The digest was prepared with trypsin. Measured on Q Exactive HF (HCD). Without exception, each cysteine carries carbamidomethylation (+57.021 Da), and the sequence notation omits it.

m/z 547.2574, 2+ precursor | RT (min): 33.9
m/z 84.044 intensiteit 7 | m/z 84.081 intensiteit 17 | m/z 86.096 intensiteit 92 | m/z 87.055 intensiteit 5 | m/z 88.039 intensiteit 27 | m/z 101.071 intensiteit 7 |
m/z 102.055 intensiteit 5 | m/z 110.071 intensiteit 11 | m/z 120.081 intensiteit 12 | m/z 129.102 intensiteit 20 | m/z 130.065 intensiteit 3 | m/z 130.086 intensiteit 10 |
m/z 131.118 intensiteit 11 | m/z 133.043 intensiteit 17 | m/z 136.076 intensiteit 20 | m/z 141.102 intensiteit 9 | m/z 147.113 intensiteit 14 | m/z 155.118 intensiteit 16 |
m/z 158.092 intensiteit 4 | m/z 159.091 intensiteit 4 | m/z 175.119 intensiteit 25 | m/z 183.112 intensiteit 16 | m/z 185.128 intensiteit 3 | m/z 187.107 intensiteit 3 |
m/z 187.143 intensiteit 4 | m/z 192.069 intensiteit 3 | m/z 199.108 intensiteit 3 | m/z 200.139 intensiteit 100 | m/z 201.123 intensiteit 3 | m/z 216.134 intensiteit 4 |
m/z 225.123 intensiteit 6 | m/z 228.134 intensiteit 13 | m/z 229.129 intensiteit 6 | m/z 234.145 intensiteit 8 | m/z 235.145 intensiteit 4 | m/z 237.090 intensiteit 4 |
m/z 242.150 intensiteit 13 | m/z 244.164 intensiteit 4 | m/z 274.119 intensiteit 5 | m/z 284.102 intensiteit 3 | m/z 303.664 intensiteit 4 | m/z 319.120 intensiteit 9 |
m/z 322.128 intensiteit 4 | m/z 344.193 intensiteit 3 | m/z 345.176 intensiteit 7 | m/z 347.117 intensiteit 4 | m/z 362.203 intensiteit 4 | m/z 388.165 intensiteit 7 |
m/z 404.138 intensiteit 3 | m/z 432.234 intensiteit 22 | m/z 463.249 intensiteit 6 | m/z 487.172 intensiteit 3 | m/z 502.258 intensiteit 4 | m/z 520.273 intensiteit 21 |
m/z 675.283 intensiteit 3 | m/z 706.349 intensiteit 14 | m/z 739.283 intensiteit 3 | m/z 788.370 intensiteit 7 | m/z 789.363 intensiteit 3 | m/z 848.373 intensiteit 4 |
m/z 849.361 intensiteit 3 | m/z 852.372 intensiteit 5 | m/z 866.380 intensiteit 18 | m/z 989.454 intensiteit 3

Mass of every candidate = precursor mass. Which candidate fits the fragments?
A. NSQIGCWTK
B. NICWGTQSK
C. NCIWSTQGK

The answer is NICWGTQSK, option B.

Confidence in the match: firm
Annotation: imm Q-NH3 = 84.044, imm K-NH3 = 84.081, imm L/I = 86.096, a1 = 87.055, imm Q = 101.071, y1-H2O = 129.102, y1-NH3 = 130.086, imm C(cam) = 133.043, y1 = 147.113, imm W = 159.091, a2 = 200.139, y2-H2O = 216.134, b2 = 228.134, y2 = 234.145, int. CW-CO = 319.120, y3-H2O = 344.193, y3-NH3 = 345.176, int. CW = 347.117, y3 = 362.203, b3 = 388.165, int. CWG = 404.138, y4 = 463.249, y5-H2O = 502.258, y5 = 520.273, y6 = 706.349, y7-H2O = 848.373, y7-NH3 = 849.361, y7 = 866.380